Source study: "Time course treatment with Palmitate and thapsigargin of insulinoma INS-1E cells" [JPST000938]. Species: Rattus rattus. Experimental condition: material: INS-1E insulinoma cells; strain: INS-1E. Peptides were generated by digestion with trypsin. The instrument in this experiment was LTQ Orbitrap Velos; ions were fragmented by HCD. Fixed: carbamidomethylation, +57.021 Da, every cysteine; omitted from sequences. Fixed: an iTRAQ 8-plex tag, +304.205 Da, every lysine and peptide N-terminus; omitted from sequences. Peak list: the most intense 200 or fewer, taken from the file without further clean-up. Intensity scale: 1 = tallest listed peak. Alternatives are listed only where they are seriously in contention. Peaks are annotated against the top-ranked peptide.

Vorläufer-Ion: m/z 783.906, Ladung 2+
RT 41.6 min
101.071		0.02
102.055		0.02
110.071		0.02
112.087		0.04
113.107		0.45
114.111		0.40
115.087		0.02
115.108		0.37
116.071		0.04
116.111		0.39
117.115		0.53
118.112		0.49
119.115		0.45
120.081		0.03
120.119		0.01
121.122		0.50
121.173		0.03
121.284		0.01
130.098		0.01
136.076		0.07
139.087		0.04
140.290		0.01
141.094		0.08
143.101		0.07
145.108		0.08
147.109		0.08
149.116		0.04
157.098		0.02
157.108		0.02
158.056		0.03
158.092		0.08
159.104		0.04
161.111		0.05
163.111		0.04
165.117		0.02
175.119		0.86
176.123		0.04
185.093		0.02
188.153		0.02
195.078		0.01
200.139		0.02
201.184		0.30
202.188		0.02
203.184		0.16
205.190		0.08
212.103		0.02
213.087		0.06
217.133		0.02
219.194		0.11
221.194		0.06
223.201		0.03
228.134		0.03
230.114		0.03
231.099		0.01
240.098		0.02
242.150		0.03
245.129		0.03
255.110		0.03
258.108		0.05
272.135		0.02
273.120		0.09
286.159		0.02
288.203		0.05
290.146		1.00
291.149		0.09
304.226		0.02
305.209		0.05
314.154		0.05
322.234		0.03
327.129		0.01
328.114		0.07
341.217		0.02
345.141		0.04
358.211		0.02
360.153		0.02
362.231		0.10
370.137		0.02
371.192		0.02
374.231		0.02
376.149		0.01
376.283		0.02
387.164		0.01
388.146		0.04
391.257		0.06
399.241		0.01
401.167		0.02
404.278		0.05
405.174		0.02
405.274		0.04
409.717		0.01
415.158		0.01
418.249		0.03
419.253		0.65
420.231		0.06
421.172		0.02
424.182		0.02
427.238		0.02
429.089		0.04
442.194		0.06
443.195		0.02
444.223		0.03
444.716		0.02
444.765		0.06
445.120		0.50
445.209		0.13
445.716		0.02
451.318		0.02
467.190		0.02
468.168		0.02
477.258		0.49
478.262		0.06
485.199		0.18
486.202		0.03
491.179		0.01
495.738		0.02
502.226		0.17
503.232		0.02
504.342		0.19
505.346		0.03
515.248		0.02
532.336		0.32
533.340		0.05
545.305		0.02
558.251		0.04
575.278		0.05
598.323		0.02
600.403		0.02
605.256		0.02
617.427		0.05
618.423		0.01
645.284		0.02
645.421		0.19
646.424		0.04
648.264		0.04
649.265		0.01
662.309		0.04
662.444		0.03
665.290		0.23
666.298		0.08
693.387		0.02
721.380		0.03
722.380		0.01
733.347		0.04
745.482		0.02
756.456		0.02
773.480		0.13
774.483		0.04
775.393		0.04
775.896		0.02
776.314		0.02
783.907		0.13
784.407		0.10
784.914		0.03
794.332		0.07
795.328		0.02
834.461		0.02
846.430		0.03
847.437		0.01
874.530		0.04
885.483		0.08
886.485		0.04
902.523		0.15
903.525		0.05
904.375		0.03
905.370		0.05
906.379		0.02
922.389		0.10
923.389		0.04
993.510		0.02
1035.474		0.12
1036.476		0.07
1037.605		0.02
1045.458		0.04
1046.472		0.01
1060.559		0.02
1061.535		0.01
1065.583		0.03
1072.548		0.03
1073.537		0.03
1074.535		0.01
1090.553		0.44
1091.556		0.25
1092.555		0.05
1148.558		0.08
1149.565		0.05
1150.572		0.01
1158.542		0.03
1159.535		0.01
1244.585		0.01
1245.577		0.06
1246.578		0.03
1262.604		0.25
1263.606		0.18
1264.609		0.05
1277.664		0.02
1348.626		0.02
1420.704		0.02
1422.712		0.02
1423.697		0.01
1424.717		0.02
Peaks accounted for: y1 +R (175.119) | y2 +D (290.146) | y5 +PTS (575.278) | y6 +S (662.309) | y7 +A (733.347) | y8 +L (846.430) | y10 +PF (1090.553) | b1 +G (362.231) | b2 +D (477.258) | b4 +PF (721.380) | b5 +L (834.461) | b10 (1277.664) | y1-H2O (157.108) | y1-NH3 (158.092) | y2-H2O (272.135) | y2-NH3 (273.120) | y3-NH3 (360.153) | y5-NH3 (558.251) | y6-NH3 (645.284) | y10-H2O (1072.548) | a4 (693.387) | prec-NH3^2 (775.393) | prec^2 (783.907) | internal-PFL (358.211) | internal-PTSD (401.167) | R-NH3 immonium (112.087) | tag ion (305.209) | tag reporter (113.107) | tag reporter (114.111) | tag reporter (115.108) | tag reporter (116.111) | tag reporter (117.115) | tag reporter (118.112) | tag reporter (119.115) | tag reporter (120.119) | tag reporter (121.122) | y1 13C (176.123) | y2 13C (291.149) | b2 13C (478.262) | b4 13C (722.380) | prec-NH3^2 13C (775.896) | prec^2 13C (784.407) | prec^2 13C2 (784.914) | y8 13C (847.437) | y10-H2O 13C (1073.537) | y10-H2O 13C2 (1074.535) | y10 13C (1091.556) | y10 13C2 (1092.555)
Sequence: GDPFLASPTSDR - 0.99
PTMs: only the fixed ones
Bond coverage: 8 of 11
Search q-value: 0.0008
Observed mass: 1565.797 Da
Residues the ladder does not order: P3-F4, P8-S10